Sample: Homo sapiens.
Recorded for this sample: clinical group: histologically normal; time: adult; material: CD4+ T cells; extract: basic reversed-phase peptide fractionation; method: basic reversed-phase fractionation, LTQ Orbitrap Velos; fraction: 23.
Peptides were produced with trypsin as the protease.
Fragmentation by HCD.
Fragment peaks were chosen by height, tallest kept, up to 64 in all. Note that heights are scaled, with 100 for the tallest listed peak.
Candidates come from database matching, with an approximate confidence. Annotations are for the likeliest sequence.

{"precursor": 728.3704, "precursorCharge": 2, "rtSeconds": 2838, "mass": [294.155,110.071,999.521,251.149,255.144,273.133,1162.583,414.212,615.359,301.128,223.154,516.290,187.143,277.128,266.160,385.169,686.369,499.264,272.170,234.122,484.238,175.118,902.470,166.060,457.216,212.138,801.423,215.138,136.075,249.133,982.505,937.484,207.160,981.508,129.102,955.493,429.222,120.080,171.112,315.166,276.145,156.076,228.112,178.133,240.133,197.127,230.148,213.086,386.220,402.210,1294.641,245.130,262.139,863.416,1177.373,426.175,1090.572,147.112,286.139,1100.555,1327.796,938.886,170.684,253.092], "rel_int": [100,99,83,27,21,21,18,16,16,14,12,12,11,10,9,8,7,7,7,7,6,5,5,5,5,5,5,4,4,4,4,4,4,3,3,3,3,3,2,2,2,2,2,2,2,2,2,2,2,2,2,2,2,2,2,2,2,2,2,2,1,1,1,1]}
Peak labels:
mz,ion
175.118,y1 +R
272.170,y2 +P
516.290,y4 +PF
615.359,y5 +V
801.423,y7 +GE
902.470,y8 +T
999.521,y9 +P
1162.583,y10 +Y
294.155,b2 +[+43.0058]-LH
457.216,b3 +Y
255.144,y2-NH3
402.210,y3-NH3
499.264,y4-NH3
981.508,y9-H2O
276.145,b2-H2O
129.102,a1
266.160,a2
429.222,a3
197.127,int VP
245.130,int PF
273.133,int HY-CO
286.139,int GEV
301.128,int HY
385.169,int PTGE
484.238,int PTGEV
110.071,imm(H)
120.080,imm(F)
136.075,imm(Y)
982.505,y9-H2O isotope
Candidate peptides: {"[+43.0058]-LHYPTGEVPFPR": 0.99}
Modifications: carbamylation on the N-terminus
Molecular formula: C68H98N18O18
Calculated monoisotopic mass: 1454.7306 Da
Precursor error: -3.0 ppm
Protein's organism: Homo sapiens